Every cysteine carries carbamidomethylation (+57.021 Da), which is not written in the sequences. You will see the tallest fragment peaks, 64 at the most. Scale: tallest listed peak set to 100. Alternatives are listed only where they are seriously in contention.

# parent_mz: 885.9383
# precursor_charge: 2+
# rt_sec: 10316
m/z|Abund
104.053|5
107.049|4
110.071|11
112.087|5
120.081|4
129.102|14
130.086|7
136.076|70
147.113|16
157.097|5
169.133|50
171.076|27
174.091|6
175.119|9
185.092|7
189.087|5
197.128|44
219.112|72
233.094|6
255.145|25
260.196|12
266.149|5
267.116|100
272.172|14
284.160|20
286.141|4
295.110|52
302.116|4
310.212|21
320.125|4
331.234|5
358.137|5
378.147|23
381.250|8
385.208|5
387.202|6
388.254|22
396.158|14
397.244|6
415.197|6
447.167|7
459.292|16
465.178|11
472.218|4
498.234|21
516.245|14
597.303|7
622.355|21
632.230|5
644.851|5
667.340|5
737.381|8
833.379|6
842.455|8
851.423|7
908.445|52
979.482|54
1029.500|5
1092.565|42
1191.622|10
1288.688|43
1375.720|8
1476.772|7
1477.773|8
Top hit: YMTSPVLAGNDYAGALK [99%]
Modifications: none; Formula: C79H123N19O25S; Matched intensity: 77%; Cleavages seen: 14 of 16; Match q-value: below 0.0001; From protein: Thiol:disulfide interchange protein DsbA (dsbA, Q7WDP8); Precursor neutral mass: 1769.862 Da; Order taken from the database: Y1-M2, P5-V6
Peak labels: 104.05: immonium M; 129.10: y1-H2O; 130.09: y1-NH3; 136.08: immonium Y; 147.11: y1; 157.10: SP-CO internal; 169.13: PV-CO internal; 171.08: TS-H2O internal; 185.09: SP internal; 189.09: TS internal; 197.13: PV internal; 233.09: MT internal; 260.20: y2; 266.15: SPV-H2O internal; 267.12: a2; 284.16: SPV internal; 286.14: TSP internal; 295.11: b2; 302.12: MTS-H2O internal; 310.21: PVL internal; 320.13: MTS internal; 331.23: y3; 358.14: AGND internal; 378.15: b3-H2O; 381.25: PVLA internal; 385.21: TSPV internal; 388.25: y4; 396.16: b3; 397.24: SPVL internal; 459.29: y5; 465.18: b4-H2O; 622.36: y6; 644.85: y13(2+); 737.38: y7; 851.42: y8; 908.45: y9; 979.48: y10; 1092.57: y11; 1288.69: y13; 1375.72: y14; 1476.77: y15; 1477.77: y15 13C

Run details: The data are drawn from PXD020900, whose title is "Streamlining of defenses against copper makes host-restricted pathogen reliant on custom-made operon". The specimen is from Bordetella bronchiseptica. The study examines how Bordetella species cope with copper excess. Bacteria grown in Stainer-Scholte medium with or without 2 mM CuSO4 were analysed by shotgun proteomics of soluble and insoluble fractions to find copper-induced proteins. Experimental condition: material: cells; medium: Stainer-Scholte medium. Digestion enzyme: trypsin. Data acquired on Q Exactive.